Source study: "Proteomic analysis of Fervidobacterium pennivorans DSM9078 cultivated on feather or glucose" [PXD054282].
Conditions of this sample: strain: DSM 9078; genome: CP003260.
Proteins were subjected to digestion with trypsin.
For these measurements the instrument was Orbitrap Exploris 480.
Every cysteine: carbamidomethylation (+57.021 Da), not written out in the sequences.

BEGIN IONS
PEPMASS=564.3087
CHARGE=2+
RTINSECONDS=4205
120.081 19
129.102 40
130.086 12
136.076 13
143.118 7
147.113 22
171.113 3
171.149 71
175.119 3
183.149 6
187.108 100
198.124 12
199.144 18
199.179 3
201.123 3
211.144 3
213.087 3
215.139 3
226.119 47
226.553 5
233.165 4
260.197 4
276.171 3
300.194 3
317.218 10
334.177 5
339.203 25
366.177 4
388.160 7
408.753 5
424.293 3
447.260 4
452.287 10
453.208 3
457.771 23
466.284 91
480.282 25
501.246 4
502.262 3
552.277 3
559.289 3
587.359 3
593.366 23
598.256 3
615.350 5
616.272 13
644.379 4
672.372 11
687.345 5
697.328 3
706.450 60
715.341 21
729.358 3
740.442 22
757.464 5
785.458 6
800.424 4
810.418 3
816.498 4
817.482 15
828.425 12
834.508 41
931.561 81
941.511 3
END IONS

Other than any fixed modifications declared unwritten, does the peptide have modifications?
No, nothing to report.

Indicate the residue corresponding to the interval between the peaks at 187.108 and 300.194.
Gap 113.086: leucine or isoleucine (L/I), residue mass 113.084.

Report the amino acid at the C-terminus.
A (alanine).

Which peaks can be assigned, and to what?
187.108 y_2; 300.194 y_3; 388.160 b_3; 501.246 b_4; 616.272 b_5; 715.341 b_6; 828.425 b_7; 941.511 b_8; 598.256 b_5-H2O; 697.328 b_6-H2O; 810.418 b_7-H2O; 687.345 a_6; 800.424 a_7; 366.177 int(HLD); 453.208 int(SHLD); 136.076 immonium Y

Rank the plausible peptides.
YSHLDVILPA, 0.99

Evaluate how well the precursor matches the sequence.
The m/z should be 564.3084 in theory, so the error is +0.5 ppm.

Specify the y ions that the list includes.
y2 and y3.